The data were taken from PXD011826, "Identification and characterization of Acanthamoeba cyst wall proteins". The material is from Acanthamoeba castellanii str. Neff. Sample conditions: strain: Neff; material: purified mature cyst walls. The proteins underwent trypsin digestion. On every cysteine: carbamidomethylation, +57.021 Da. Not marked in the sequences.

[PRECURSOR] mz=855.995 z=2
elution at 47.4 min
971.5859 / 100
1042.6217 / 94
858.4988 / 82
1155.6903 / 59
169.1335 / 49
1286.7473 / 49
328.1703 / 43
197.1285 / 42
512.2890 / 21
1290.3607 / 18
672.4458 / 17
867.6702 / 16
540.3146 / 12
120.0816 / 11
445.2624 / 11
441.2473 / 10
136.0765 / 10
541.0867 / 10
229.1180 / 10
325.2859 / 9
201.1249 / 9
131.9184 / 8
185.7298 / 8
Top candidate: VEPVMLAIADGLTLLR
How sure: 90%
Also possible: -
Chemical formula: C77H135N19O22S; Calculated monoisotopic mass: 1709.9750 Da; Matched intensity: 74%; Bonds covered: 6 of 15; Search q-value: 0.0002; Protein match: CatecholO-methyltransferase domain containing protein 1, putative (ACA1_278110, L8H6V4); Precursor neutral mass: 1709.975 Da
Fragment matches:
mz,ion
169.1335,int PV-CO
197.1285,int PV
201.1249,a2
229.1180,b2
328.1703,int PVM
512.2890,int PVMLA
672.4458,y6
858.4988,y8
971.5859,y9
1042.6217,y10
1286.7473,y12